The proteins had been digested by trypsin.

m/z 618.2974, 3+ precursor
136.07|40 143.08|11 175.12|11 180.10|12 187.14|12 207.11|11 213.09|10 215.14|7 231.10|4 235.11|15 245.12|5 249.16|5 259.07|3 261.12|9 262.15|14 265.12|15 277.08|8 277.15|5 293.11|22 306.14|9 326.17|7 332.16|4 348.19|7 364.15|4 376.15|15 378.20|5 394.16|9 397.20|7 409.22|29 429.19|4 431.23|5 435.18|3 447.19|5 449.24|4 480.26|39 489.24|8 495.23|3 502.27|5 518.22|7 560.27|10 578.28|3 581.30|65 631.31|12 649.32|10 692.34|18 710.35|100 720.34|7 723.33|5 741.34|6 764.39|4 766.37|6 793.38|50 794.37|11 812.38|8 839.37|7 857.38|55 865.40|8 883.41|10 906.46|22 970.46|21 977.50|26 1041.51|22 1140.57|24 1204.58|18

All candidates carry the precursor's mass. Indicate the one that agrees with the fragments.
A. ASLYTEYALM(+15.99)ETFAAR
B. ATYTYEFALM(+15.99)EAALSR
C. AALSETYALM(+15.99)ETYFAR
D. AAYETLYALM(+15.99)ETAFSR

D, peptide AAYETLYALM(+15.99)ETAFSR. Count the b and y ions that match: 1 for A, 6 for B, 2 for C and 17 for D.

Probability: 99%
Ions assigned: 175.12: y1; 262.15: y2; 409.22: y3; 480.26: y4; 581.30: y5; 710.35: y6; 857.38: y7; 429.19: y7++; 970.46: y8; 1041.51: y9; 1204.58: y10; 143.08: b2; 306.14: b3; 435.18: b4; 649.32: b6; 812.38: b7; 883.41: b8; 245.12: y2-NH3; 692.34: y6-H2O; 793.38: y7-CH4SO; 839.37: y7-H2O; 397.20: y7-CH4SO++; 906.46: y8-CH4SO; 977.50: y9-CH4SO; 1140.57: y10-CH4SO; 518.22: b5-H2O; 631.31: b6-H2O; 794.37: b7-H2O; 865.40: b8-H2O; 187.14: internal TL-CO; 207.11: internal AY-CO; 213.09: internal ET-H2O; 215.14: internal TL; 231.10: internal ET; 235.11: internal AY; 249.16: internal LY-CO; 259.07: internal M(+15.99)E-H2O; 261.12: internal LM(+15.99); 265.12: internal YE-CO; 277.08: internal M(+15.99)E; 277.15: internal LY; 293.11: internal YE; 332.16: internal ALM(+15.99); 348.19: internal LYA; 364.15: internal AYE; 376.15: internal YET-H2O; 378.20: internal TLY; 394.16: internal YET; 449.24: internal TLYA; 495.23: internal YALM(+15.99)